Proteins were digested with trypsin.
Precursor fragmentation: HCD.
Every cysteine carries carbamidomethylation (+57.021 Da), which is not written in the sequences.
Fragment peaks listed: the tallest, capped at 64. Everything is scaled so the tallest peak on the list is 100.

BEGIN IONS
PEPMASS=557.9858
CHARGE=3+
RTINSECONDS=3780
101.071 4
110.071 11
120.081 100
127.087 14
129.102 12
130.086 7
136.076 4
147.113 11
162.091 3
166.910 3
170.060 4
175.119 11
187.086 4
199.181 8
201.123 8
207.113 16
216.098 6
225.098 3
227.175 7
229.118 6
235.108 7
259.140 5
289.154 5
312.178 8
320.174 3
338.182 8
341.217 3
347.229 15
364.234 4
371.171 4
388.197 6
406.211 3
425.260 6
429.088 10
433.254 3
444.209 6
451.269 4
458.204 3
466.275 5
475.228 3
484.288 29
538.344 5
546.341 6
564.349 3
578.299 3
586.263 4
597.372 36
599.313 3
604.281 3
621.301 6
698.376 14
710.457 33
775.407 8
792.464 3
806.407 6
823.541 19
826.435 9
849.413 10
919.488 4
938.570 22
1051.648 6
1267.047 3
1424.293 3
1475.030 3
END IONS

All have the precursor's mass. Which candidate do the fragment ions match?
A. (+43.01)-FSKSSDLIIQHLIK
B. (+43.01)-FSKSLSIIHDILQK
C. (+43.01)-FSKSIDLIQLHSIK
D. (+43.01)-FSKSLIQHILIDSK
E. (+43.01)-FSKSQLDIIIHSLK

(E)

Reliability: 0.99
Explained peaks:
y1+: 147.113
y3+: 347.229
y4+: 484.288
y5+: 597.372
y6+: 710.457
y7+: 823.541
y8+: 938.570
y9+: 1051.648
b3+: 406.211
b5+: 621.301
b7+: 849.413
y1-H2O+: 129.102
y1-NH3+: 130.086
y4-H2O+: 466.275
b3-H2O+: 388.197
b4-H2O+: 475.228
int. II-CO: 199.181
int. SL: 201.123
int. SQ: 216.098
int. HS: 225.098
int. II: 227.175
int. LD: 229.118
int. IHS-H2O: 320.174
int. IHS: 338.182
int. IIH: 364.234
int. SQLD: 444.209
int. IIHS: 451.269
Imm-Q: 101.071
Imm-H: 110.071
Imm-F: 120.081